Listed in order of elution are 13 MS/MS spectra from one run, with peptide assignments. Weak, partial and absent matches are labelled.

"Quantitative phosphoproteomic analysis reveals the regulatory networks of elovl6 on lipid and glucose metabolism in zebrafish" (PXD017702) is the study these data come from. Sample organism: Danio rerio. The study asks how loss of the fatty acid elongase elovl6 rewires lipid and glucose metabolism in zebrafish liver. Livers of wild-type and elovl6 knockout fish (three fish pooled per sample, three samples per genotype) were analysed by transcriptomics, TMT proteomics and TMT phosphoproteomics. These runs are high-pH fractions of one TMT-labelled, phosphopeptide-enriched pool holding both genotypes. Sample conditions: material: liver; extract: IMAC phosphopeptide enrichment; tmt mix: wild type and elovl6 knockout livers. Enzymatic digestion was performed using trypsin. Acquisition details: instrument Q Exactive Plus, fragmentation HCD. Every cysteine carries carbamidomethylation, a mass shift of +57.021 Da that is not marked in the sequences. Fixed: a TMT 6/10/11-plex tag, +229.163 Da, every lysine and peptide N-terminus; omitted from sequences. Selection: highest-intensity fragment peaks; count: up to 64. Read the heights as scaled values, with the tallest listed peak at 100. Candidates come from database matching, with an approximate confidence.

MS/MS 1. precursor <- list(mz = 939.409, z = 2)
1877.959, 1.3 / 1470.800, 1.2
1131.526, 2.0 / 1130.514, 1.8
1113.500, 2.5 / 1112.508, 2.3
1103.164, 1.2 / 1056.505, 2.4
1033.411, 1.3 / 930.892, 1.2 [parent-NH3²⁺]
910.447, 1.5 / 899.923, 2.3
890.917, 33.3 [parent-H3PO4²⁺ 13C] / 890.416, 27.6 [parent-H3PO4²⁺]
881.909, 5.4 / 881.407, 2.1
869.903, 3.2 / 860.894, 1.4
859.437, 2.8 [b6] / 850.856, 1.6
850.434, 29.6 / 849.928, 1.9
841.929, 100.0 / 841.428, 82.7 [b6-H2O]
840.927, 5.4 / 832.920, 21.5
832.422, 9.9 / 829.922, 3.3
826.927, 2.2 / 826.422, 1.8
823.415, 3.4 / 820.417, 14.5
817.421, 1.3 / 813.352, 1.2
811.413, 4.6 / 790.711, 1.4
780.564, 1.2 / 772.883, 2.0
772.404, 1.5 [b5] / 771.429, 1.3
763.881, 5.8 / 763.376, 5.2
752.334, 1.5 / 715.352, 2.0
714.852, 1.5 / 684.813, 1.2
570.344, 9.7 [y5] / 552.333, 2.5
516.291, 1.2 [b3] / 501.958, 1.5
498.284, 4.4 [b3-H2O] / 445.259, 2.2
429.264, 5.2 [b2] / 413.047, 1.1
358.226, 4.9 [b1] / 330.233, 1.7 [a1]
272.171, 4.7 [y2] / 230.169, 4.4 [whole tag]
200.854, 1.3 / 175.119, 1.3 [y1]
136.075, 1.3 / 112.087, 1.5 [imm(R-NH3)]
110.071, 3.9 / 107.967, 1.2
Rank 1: QASQQSS[Phospho]S[Phospho]DAARPR
ID confidence: 50%
Also possible: QAS[Phospho]QQS[Phospho]SSDAARPR (confidence 35%); QAS[Phospho]QQSS[Phospho]SDAARPR (confidence 5%)
Observed mass: 1876.803 Da

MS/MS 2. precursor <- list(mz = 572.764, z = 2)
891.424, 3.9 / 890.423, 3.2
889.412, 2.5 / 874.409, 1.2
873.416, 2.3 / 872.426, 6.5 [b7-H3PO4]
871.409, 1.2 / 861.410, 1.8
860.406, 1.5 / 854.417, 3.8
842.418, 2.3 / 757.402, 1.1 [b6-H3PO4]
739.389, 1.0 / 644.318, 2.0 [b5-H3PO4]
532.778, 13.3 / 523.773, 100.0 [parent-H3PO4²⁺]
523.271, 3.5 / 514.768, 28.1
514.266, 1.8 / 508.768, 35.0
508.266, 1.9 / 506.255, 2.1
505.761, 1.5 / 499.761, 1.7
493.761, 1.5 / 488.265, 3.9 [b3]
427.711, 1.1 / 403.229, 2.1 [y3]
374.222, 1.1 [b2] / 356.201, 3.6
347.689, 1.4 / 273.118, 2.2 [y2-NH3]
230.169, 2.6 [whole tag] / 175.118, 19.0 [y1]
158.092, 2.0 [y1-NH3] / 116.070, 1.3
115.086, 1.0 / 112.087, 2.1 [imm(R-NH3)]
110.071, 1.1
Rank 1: GSNSS[Phospho]LDR
ID confidence: 50%
Also possible: GSNS[Phospho]SLDR (confidence 50%)
Observed mass: 1143.513 Da

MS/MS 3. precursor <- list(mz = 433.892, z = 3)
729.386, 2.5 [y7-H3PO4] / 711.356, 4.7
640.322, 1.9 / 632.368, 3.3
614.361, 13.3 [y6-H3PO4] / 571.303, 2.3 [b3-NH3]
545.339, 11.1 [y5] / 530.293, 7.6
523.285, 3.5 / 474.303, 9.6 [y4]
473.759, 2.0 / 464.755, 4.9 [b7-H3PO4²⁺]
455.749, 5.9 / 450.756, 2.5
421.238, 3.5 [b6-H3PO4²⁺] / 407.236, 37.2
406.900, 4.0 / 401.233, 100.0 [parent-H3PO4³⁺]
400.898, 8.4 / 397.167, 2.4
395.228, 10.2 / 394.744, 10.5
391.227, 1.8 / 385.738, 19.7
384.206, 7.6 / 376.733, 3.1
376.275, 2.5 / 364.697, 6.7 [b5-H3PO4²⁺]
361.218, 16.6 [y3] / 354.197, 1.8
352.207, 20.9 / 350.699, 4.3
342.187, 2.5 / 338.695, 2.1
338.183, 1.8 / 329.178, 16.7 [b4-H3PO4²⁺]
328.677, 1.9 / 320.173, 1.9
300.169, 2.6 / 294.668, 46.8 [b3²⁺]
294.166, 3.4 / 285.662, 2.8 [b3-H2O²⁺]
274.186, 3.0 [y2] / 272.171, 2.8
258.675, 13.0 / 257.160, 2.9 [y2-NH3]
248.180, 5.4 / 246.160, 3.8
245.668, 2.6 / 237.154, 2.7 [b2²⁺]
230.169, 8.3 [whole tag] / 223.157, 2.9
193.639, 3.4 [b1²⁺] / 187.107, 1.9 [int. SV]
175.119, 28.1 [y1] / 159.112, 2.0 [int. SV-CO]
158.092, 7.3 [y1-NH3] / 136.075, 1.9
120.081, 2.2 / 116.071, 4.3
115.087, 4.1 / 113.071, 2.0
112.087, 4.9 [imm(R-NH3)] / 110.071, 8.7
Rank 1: RSDS[Phospho]AISVR
ID confidence: 99%
PTMs: phosphorylation on S4; Molecular formula: C47[13C]4H92N16[15N]O20P; Observed mass: 1298.654 Da

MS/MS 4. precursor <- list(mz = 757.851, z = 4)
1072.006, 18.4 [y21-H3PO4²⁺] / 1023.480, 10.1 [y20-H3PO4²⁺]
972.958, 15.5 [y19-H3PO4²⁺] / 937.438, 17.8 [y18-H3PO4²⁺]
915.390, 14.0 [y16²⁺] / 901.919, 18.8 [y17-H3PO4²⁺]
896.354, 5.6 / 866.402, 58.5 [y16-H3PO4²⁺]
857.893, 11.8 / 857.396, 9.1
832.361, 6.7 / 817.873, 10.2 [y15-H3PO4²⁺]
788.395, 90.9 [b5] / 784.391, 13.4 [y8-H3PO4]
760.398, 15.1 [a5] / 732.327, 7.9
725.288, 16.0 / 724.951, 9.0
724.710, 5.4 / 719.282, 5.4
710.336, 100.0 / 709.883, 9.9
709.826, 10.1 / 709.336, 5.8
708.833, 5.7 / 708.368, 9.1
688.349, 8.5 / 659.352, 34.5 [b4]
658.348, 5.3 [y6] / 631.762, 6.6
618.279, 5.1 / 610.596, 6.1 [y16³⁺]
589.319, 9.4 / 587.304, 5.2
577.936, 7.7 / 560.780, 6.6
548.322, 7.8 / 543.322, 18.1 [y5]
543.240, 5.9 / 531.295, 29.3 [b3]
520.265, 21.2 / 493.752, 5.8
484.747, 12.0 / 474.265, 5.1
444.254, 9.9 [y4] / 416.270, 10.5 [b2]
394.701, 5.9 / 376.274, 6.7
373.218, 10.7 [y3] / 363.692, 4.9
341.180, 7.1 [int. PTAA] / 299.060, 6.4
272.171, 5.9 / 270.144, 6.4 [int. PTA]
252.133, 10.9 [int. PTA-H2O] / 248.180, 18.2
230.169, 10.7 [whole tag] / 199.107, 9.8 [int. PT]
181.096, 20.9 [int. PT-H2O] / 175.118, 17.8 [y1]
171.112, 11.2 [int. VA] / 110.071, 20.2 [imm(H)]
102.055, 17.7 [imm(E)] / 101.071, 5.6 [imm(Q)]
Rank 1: SVDQEPTAAAPPHRDETDGS[Phospho]DVAPTR
ID confidence: 95%
PTMs: phosphorylation on S20; Molecular formula: C119[13C]4H196N36[15N]O50P; Observed mass: 3027.375 Da

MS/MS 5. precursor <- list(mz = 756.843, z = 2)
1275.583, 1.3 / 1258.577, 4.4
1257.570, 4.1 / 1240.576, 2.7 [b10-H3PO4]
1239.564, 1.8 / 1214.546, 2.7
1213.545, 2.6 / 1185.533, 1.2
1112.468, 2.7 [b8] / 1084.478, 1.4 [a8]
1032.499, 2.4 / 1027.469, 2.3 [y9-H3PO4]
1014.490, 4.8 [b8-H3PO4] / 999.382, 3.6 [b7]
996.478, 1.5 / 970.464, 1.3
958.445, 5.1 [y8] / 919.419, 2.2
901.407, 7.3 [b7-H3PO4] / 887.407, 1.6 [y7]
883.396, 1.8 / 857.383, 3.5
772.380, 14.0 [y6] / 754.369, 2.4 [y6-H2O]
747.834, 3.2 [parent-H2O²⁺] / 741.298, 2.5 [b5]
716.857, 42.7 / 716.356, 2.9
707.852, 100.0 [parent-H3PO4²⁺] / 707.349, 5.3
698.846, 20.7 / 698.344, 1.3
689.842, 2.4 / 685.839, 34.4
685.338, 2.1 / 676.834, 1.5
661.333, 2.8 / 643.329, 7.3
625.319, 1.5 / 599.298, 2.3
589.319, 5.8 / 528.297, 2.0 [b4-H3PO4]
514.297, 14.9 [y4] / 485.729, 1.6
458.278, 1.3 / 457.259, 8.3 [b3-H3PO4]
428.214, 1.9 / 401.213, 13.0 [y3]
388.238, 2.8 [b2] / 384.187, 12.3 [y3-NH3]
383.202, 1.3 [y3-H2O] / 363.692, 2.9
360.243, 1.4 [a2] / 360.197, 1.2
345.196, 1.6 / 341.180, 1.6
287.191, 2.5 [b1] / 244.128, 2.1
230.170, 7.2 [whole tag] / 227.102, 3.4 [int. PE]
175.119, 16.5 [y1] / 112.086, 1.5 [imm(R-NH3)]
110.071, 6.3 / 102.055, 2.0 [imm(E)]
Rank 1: GTS[Phospho]ADEEIPER
ID confidence: 99%
PTMs: phosphorylation on S3; Molecular formula: C56[13C]4H99N15[15N]O27P; Observed mass: 1511.671 Da

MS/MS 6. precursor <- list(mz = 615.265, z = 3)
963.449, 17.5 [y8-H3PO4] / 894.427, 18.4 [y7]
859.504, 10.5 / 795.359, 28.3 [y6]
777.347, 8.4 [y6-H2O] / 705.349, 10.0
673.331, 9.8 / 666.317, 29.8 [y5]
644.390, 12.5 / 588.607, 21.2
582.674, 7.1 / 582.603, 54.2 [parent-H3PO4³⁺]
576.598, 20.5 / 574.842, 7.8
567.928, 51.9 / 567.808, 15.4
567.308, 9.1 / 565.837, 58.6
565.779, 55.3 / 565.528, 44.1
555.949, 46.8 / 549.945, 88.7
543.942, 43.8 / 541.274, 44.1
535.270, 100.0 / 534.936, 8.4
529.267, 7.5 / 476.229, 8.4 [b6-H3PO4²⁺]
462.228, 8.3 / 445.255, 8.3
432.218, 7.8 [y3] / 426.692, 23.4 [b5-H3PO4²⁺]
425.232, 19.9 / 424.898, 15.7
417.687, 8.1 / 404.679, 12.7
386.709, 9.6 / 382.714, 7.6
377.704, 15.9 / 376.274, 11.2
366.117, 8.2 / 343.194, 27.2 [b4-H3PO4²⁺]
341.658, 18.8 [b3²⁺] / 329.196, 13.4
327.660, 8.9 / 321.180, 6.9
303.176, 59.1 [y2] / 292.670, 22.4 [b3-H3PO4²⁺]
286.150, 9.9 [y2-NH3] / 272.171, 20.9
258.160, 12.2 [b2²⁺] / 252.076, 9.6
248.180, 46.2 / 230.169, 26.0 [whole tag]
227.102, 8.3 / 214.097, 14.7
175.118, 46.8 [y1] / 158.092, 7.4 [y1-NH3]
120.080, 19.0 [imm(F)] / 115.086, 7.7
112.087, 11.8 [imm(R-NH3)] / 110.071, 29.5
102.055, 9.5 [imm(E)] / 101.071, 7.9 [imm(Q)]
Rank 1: ERS[Phospho]TS[Phospho]VESFEQR
ID confidence: 95%
PTMs: phosphorylation on S3 and phosphorylation on S5; Molecular formula: C67[13C]4H117N20[15N]O32P2; Observed mass: 1842.773 Da

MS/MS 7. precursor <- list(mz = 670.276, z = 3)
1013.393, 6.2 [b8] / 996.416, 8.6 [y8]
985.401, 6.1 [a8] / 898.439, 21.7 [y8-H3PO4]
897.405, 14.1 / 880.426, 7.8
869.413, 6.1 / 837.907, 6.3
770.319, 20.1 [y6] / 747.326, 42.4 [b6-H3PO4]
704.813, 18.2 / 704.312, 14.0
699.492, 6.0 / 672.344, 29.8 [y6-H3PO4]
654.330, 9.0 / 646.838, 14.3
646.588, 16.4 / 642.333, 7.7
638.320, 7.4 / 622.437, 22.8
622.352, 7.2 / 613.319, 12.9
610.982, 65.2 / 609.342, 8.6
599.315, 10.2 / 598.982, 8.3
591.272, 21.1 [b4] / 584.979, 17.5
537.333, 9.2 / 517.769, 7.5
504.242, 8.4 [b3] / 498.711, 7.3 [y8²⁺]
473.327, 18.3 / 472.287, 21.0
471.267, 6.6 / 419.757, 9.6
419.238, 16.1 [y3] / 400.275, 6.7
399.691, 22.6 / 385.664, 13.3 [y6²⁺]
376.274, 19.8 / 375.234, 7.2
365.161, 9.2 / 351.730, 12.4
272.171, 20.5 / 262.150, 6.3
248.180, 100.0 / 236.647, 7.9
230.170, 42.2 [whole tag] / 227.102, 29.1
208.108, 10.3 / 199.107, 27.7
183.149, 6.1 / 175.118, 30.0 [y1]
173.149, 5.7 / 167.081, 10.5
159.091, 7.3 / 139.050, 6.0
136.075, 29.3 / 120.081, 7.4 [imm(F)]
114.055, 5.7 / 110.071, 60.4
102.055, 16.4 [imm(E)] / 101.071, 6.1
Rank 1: CGGSSS[Phospho]PAPEPSS[Phospho]PFR
ID confidence: 55%
Also possible: CGGSS[Phospho]SPAPEPSS[Phospho]PFR (confidence 20%); CGGSSS[Phospho]PAPEPS[Phospho]SPFR (confidence 10%); something else (confidence 15%)
Observed mass: 2007.806 Da

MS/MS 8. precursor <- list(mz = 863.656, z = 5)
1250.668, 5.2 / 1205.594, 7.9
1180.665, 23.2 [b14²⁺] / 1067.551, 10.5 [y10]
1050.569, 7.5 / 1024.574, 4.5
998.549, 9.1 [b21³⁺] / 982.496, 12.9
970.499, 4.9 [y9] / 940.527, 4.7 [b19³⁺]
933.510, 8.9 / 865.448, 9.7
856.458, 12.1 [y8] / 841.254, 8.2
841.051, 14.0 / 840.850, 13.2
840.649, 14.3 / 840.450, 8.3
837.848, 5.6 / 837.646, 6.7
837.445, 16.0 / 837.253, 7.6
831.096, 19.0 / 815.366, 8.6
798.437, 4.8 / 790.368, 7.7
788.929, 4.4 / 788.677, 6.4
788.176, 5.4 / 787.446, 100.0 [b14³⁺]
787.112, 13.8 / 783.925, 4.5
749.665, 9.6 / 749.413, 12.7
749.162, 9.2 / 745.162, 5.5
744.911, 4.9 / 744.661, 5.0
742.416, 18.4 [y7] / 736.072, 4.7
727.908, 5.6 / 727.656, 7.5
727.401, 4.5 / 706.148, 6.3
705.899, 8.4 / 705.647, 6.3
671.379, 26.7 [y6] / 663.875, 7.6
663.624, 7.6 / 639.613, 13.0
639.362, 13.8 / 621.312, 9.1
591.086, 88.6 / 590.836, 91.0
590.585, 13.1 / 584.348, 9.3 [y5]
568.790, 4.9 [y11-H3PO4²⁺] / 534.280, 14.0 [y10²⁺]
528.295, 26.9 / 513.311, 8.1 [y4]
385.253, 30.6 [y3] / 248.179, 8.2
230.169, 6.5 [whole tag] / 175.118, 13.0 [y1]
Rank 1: KLSYAEVCQRPPKDPPPPASSSS[Phospho]PNNASAQPLR
ID confidence: 65%
Also possible: KLSYAEVCQRPPKDPPPPASS[Phospho]SSPNNASAQPLR (confidence 10%); KLSYAEVCQRPPKDPPPPAS[Phospho]SSSPNNASAQPLR (confidence 5%); KLS[Phospho]YAEVCQRPPKDPPPPASSSSPNNASAQPLR (confidence 5%); something else (confidence 15%)
Observed mass: 4313.244 Da

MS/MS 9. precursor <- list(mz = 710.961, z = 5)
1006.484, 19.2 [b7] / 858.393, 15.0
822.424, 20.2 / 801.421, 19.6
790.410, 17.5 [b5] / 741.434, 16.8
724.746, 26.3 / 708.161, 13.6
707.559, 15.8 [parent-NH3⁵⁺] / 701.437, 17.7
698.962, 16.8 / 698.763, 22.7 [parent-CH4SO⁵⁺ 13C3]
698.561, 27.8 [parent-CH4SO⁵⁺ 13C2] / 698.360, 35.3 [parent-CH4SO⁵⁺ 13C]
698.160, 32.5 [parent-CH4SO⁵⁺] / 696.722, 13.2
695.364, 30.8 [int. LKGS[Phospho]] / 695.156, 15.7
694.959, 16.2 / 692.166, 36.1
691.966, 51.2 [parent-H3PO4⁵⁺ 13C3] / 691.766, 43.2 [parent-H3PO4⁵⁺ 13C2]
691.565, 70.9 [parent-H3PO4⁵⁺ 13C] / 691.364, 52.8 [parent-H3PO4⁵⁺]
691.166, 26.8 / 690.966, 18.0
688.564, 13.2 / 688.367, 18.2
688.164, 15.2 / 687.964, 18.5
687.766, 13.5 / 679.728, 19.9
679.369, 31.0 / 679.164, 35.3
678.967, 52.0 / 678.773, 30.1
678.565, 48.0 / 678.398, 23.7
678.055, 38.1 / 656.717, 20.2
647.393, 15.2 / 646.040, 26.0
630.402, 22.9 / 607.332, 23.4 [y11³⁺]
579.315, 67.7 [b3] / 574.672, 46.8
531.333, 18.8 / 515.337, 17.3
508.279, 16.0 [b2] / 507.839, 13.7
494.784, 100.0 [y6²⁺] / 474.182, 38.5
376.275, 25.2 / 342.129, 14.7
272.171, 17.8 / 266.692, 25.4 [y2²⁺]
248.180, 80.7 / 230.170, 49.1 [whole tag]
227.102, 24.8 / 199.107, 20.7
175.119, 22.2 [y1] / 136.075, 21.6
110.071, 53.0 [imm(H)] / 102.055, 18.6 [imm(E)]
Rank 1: MFAPNTDQM[Oxidation]HVVDHLKGS[Phospho]PTEEKR
ID confidence: 85%
Also possible: something else (confidence 15%)
PTMs: oxidation on M9 and phosphorylation on S18; Molecular formula: C142[13C]12H248N38[15N]3O48PS2; Observed mass: 3549.769 Da

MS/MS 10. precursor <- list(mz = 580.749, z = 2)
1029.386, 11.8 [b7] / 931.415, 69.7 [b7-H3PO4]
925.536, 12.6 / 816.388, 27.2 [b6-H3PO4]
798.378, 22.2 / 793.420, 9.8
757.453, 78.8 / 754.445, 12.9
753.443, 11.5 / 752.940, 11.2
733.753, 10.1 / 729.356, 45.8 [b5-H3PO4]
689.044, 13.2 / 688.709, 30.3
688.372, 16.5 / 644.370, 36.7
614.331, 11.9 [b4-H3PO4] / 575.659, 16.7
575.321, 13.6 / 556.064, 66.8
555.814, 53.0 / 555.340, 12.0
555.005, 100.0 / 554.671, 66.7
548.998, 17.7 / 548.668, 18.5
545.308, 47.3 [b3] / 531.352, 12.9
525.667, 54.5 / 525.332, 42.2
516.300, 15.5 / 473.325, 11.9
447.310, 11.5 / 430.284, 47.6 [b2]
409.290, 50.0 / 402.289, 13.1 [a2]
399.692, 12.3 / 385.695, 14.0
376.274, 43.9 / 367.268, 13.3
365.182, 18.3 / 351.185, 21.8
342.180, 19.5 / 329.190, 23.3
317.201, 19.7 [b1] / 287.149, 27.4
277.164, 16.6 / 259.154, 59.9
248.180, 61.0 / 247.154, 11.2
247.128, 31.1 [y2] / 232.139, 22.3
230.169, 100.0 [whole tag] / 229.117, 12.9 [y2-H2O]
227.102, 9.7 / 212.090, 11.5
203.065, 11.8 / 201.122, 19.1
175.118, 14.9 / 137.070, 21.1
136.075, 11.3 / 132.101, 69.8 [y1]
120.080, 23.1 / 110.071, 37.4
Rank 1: SLDS[Phospho]DSDL
ID confidence: 45%
Also possible: SIDS[Phospho]DSDL (confidence 45%); SLDSDS[Phospho]DL (confidence 5%)
Observed mass: 1159.483 Da

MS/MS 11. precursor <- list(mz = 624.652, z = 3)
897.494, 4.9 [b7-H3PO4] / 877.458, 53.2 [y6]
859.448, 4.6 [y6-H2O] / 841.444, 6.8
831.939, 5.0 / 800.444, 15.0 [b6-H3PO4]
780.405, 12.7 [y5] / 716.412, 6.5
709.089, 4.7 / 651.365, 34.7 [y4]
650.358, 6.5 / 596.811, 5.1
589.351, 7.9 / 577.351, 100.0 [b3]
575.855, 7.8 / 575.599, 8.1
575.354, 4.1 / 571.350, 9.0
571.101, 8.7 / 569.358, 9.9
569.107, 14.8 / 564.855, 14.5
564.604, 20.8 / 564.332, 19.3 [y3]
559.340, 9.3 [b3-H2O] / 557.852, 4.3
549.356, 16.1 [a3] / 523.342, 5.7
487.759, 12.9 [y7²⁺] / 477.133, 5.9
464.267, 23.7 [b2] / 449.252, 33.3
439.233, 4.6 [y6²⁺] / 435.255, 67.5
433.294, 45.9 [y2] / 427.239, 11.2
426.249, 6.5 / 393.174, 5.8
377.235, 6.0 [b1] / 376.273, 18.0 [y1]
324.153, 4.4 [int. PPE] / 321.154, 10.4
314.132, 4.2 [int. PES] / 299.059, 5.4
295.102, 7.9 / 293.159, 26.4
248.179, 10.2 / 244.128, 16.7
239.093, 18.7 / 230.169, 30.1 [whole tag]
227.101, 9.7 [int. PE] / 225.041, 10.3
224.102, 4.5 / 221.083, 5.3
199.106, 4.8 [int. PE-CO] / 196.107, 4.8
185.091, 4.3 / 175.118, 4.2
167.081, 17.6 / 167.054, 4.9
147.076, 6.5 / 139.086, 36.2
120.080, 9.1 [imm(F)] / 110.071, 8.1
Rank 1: FSLPGS[Phospho]PPESMGK
ID confidence: 99%
PTMs: phosphorylation on S6; Molecular formula: C75[13C]8H133N16[15N]2O26PS; Observed mass: 1870.934 Da

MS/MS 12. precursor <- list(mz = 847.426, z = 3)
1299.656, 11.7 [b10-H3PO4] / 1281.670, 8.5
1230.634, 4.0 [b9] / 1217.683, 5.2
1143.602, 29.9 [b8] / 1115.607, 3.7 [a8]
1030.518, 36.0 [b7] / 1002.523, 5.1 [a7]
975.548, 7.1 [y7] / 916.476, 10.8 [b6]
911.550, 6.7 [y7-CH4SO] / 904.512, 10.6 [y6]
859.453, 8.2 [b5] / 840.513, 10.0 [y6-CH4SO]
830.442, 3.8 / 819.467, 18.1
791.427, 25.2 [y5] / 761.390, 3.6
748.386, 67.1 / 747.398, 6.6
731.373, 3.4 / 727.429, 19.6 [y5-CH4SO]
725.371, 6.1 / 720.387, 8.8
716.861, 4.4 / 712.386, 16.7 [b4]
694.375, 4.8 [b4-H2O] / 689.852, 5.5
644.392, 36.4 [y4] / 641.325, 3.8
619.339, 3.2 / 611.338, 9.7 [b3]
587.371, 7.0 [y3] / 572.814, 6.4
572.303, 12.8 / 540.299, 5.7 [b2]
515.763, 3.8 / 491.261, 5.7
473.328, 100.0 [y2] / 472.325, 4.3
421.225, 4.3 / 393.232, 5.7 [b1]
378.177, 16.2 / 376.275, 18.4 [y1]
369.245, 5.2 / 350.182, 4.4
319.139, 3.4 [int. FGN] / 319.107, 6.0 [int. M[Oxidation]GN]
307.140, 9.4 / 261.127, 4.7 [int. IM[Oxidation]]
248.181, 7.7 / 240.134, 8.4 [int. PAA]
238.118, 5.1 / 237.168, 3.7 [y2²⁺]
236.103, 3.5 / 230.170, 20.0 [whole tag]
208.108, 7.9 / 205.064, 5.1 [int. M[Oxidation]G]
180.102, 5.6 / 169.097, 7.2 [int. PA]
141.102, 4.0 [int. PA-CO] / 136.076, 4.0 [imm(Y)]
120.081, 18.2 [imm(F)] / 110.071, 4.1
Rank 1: YFATFGNLSS[Phospho]PAAIM[Oxidation]GNPK
ID confidence: 98%
PTMs: phosphorylation on S10 and oxidation on M15; Molecular formula: C107[13C]8H177N24[15N]2O34PS; Observed mass: 2539.256 Da

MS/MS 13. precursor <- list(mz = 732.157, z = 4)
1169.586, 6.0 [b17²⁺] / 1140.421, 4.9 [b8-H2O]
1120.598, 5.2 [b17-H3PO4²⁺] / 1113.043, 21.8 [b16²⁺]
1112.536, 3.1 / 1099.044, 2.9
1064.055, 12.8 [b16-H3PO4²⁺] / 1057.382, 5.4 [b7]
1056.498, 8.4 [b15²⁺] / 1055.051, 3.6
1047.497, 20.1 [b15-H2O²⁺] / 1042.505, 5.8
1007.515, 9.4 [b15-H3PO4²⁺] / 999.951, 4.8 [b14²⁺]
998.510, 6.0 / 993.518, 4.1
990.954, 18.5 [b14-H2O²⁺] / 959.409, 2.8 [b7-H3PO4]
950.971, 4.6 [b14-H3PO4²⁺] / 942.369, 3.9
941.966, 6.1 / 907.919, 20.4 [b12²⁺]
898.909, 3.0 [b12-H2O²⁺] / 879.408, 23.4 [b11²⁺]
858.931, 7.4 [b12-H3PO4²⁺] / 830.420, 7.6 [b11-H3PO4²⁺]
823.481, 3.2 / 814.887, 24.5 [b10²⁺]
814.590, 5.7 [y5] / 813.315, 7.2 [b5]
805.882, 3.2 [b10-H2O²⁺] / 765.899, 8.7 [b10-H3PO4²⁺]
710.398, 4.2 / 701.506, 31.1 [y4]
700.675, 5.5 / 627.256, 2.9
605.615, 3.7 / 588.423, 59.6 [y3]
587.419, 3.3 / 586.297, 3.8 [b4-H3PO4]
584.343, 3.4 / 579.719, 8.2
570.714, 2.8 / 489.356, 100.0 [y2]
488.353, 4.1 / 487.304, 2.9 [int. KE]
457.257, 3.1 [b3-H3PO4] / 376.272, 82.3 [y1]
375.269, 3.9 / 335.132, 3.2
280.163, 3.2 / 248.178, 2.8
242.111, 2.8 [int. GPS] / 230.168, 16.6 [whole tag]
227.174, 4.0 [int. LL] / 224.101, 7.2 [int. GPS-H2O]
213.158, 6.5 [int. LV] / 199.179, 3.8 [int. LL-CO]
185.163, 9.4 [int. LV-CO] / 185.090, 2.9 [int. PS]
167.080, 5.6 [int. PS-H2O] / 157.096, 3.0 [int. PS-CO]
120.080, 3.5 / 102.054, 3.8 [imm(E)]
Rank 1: AS[Phospho]SEEEDTLKEGPSLLLVLK
ID confidence: 50%
Also possible: ASS[Phospho]EEEDTLKEGPSLLLVLK (confidence 50%)
Observed mass: 2924.599 Da